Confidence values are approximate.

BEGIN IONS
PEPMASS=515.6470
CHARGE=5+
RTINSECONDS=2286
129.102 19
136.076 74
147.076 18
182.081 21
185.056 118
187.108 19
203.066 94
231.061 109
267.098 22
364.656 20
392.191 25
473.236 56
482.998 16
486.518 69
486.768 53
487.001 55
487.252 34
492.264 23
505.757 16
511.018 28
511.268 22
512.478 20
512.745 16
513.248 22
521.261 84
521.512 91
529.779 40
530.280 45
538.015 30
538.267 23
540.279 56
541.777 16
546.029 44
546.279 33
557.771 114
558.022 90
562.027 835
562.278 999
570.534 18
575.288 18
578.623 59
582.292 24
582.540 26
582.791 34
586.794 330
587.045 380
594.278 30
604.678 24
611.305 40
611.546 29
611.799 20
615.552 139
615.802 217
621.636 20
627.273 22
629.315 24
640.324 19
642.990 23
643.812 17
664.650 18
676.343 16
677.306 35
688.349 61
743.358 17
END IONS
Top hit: DDVPREEDRSPGYIQGRERHY
Estimated confidence: 99%
Close rivals: none
PTMs: none; Elemental formula: C108H164N36O38; Monoisotopic mass: 2573.2007 Da; Precursor error: -0.8 ppm; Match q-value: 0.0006; Protein match: Zinc finger CCCH domain-containing protein 13-like (LOC113493248, A0A7E5VF55); Precursor neutral mass: 2573.199 Da
Fragment ions:
mz,ion
136.08,imm Y
182.08,y1
203.07,a2
231.06,b2
473.24,y7++
521.26,y8-NH3++
529.78,y8++
530.28,y8++ isotope
540.28,y13+++
578.62,y14+++
611.31,y9++
621.64,y15+++
664.65,y16+++
677.31,b12++
688.35,y11++
743.36,y5-NH3

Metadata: The sample under study is from Trichoplusia ni. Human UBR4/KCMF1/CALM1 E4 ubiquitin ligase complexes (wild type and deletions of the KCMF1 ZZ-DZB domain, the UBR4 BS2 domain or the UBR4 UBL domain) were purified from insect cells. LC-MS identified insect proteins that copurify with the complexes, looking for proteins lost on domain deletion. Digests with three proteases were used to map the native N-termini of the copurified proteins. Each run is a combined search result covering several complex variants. Recorded for this sample: strain: High Five cells; material: purified recombinant human UBR4/KCMF1/CALM1 complex with copurified insect proteins; extract: HisTrap affinity and size-exclusion purification. Protease: Asp-N. Recorded with HCD fragmentation (instrument: Orbitrap Exploris 480).